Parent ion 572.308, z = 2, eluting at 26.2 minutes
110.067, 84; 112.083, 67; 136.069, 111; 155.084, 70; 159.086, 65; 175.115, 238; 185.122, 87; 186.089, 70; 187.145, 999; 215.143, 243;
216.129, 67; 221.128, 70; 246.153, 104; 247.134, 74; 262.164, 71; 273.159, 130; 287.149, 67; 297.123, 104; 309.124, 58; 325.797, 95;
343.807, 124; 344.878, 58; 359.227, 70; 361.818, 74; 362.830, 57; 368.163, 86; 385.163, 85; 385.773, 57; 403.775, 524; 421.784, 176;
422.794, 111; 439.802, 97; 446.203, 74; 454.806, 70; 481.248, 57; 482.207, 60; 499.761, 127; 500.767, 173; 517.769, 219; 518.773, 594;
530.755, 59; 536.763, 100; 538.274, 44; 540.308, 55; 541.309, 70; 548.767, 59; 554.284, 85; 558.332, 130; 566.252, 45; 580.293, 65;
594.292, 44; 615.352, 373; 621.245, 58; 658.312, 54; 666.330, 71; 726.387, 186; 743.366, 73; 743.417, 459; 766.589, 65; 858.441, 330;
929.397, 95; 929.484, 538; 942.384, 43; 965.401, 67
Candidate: TLADQGQALAR
Confidence: 99%
Competing matches: n/a
Explained intensity: 41% | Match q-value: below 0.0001 | Source protein: Uncharacterized protein (Cgl2450, Q8NMW4) | Taxon: Corynebacterium glutamicum | Observed mass: 1142.601 Da | Order not fixed by the main ion series: T1-L2, Q7-L9
Peak identities: [(175.115, "y(1)"), (187.145, "a(2)"), (215.143, "b(2)"), (246.153, "y(2)"), (541.309, "y(5)-NH3"), (558.332, "y(5)"), (615.352, "y(6)"), (726.387, "y(7)-NH3"), (743.417, "y(7)"), (858.441, "y(8)"), (929.484, "y(9)")]

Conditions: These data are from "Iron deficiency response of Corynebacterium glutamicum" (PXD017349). The material is from Corynebacterium glutamicum ATCC 13032. The sample: strain: ATCC 13032; genotype: wild type; material: cells; medium: glucose minimal medium; time: late exponential phase; treatment: regular iron; dose: 36 µM iron. Digestion of the proteins employed trypsin. The experiment used TripleTOF 6600 as its mass spectrometer.